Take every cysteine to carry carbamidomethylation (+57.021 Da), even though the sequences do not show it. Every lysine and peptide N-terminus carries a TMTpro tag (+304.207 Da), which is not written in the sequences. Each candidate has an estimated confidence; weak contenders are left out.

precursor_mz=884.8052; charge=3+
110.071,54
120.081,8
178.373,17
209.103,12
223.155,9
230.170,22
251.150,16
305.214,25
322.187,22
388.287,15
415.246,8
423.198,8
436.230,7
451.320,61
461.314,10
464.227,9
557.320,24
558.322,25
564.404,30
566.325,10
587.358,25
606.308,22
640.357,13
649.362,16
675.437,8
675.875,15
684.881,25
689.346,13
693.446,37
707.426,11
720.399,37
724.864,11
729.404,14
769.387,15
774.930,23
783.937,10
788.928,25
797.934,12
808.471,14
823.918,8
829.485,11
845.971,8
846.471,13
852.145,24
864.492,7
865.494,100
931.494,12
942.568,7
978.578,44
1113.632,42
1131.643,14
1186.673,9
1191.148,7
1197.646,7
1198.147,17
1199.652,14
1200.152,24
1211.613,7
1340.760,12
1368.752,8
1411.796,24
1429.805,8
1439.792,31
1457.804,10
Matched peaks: y1 = 451.320, y2 = 564.404, y3 = 693.446, y4 = 808.471, y5 = 865.494, y6 = 978.578, y7 2+ = 558.322, y8 = 1186.673, b1 = 461.314, b8 = 1211.613, b8 2+ = 606.308, b12 2+ = 769.387, y3-H2O = 675.437, y13-H2O 2+ = 797.934, b3-H3PO4 = 587.358, b5-H3PO4 = 829.485, b5-H3PO4 2+ = 415.246, b6-H3PO4 = 942.568, b8-H3PO4 = 1113.632, b8-H3PO4 2+ = 557.320, b10-H3PO4 2+ = 649.362, b10-H2O 2+ = 689.346, b11-H3PO4 = 1368.752, b11-H3PO4 2+ = 684.881, b11-H2O 2+ = 724.864, b12-H3PO4 = 1439.792, b12-H3PO4 2+ = 720.399, b13-H3PO4 2+ = 788.928, b16-H3PO4 2+ = 931.494, parent-H3PO4 3+ = 852.145, internal AH = 209.103, internal HL-CO = 223.155, internal HL = 251.150, internal AHL = 322.187, internal HLGD = 423.198, internal PSAAH = 464.227, immonium H = 110.071, whole tag = 305.214
Hits:
1. RGS[+79.9663]LELGNPSAAHLGDELK - 0.99
Modified residues: phosphorylation on S3; Elemental formula: C99[13C]14H189N28[15N]4O38P; Error: +0.3 ppm; Intensity explained: 72%; Species: Mus musculus; Neutral mass: 2651.394 Da; Order not shown by the fragments: G2-N8, P9-A11

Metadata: Sample species: Mus musculus. Enzymatic digestion was performed using trypsin. Data were collected with HCD fragmentation on Orbitrap Fusion Lumos.